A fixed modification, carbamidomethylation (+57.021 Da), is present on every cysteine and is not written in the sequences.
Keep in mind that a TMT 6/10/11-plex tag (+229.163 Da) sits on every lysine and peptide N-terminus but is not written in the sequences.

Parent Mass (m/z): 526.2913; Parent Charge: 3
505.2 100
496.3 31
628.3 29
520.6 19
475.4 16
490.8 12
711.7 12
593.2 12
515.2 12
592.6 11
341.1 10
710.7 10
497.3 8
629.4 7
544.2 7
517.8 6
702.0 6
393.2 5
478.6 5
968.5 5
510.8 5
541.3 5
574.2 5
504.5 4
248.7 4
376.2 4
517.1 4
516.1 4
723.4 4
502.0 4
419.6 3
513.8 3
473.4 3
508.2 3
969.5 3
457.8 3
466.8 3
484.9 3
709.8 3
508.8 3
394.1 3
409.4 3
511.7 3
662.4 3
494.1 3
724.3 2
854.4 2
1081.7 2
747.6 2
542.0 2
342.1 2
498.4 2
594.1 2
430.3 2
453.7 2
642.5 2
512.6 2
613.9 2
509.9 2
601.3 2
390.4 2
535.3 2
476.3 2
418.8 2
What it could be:
  AVDIPENIPHSR: 0.99
Monoisotopic mass: 1575.8572 Da; Bonds covered: 6 of 11; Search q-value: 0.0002; Stretches of unproven order: A1-D3, P5-E6, P9-S11
Labelled peaks:
y(4): 496.3
b(4): 628.3
precursor-H2O+++: 520.6
y(8)++: 475.4
b(3): 515.2
b(4) isotope: 629.4
b(11)++: 702.0
b(7): 968.5
b(3) isotope: 516.1
y(6): 723.4
b(7) isotope: 969.5
b(6): 854.4
b(8): 1081.7

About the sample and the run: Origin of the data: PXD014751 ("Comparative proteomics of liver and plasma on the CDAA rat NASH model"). The sample was sourced from Rattus norvegicus. Recorded for this sample: strain: Han Wistar (RjHan:WI); time: 12 weeks on diet; diet: CDAA and CSAA animals mixed in one TMT plex. For digestion, trypsin was used. Fragment spectra were generated by CID and measured on Orbitrap Fusion Lumos. Fragments were measured at unit resolution, so match them within 0.5 m/z.